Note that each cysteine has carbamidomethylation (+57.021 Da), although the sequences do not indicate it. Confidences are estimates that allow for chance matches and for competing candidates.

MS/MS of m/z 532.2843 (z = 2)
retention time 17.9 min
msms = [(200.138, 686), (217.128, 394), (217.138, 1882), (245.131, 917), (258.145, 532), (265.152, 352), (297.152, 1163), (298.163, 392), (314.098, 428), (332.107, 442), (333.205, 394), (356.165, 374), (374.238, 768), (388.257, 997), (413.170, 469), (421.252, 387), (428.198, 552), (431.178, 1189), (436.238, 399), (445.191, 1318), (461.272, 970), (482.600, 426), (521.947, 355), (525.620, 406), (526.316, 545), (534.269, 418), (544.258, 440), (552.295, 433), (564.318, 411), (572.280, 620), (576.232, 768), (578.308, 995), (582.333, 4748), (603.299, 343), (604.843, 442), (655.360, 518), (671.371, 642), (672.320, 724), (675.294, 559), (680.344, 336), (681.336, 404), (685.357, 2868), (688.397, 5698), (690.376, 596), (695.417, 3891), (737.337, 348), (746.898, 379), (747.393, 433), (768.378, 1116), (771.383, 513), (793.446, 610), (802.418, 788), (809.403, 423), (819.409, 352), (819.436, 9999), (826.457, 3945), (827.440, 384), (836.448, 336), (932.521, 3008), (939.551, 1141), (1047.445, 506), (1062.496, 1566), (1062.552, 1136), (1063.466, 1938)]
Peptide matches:
* MLMNLSINK 50%
* MLMNISINK 50%
The sequence fits with Ile and with Leu.
Peaks accounted for under the best match: 819.436 y7 | 688.397 y6 | 932.521 y8 | 217.138 a2 | 461.272 y4 | 245.131 b2 | 802.418 y7-NH3 | 374.238 y3 | 672.320 b6-H2O | 671.371 y6-NH3 | 603.299 b5
Probable co-eluting peptide: NLVDSEIMIGHLQK (3+), giving 388.257 y3 | 582.333 y5 | 695.417 y6 | 771.383 b7 | 826.457 y7

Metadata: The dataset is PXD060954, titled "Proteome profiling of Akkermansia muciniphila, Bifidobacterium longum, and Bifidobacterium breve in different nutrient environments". Taxonomy: Akkermansia muciniphila ATCC BAA-835. Conditions of this sample: strain: ATCC BAA-835; treatment: monoculture; medium: BHI base medium; material: cell pellet; time: 24 h. The proteins had been digested by trypsin. Instrument used: timsTOF Pro.